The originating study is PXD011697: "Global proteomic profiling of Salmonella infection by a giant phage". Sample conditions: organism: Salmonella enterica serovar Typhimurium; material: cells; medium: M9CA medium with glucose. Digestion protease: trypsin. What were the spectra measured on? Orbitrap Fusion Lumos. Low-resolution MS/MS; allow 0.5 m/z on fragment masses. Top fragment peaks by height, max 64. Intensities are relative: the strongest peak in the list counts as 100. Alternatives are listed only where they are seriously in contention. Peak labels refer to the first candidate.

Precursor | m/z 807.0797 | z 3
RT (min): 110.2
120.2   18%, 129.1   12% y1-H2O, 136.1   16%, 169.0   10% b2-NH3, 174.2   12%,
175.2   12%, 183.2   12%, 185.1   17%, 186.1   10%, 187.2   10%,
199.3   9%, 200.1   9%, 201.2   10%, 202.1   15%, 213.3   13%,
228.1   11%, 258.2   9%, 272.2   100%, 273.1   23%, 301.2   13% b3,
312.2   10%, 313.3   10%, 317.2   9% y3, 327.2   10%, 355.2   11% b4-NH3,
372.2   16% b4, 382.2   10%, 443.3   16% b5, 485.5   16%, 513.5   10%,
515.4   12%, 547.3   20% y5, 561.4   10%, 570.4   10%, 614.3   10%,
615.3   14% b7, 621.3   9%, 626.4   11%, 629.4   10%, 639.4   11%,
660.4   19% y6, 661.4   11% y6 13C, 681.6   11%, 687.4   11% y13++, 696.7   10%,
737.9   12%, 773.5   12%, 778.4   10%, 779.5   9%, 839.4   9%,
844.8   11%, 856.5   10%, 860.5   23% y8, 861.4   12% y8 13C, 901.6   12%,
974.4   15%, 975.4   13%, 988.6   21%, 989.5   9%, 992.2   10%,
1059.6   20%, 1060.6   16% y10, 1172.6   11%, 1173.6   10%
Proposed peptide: ANDAAGDGTTTATVLAQ(+0.98)SIITEGLK (toss-up); or ANDAAGDGTTTATVLAQSIITEGLK with an M+1 precursor (long shot)
The extra dalton could be deamidation or an isotope peak.
Precursor neutral mass: 2418.217 Da